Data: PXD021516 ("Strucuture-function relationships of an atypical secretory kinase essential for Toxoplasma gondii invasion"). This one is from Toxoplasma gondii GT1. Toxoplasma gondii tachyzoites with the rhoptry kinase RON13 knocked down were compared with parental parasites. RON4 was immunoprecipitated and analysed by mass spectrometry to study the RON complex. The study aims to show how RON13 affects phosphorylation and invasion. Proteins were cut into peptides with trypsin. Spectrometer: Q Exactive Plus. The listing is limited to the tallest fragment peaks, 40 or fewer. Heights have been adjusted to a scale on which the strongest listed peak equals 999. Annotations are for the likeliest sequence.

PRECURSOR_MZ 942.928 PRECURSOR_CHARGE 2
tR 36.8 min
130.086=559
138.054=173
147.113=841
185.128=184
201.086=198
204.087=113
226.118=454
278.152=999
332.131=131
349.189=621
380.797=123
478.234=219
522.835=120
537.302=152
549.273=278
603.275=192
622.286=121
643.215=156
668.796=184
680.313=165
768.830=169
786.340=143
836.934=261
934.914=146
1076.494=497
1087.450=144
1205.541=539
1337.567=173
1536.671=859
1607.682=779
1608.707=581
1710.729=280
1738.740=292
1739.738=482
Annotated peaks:
y1: 147.11
y2: 278.15
y3: 349.19
y4: 478.23
y5: 549.27
y6: 680.31
y9: 1087.45
y10²⁺: 622.29
y13²⁺: 786.34
b2: 185.13
b9: 1076.49
b10: 1205.54
b10²⁺: 603.28
b11²⁺: 668.80
b13: 1536.67
b13²⁺: 768.83
b14: 1607.68
b15: 1738.74
y1-NH3: 130.09
internal-AE: 201.09
b15 M+1: 1739.74
Peptide candidates: {"LAEQAERYDEMAEAMK": "99%"}
PTMs: none; Formula: C78H125N21O29S2; Share of listed intensity explained: 75%; Cleavages seen: 11 of 15; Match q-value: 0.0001; Protein: 14-3-3 protein (TGGT1_263090, A0A125YLJ3); Observed mass: 1883.841 Da; Stretches of unproven order: L1-A2, Q4-E6, Y8-D9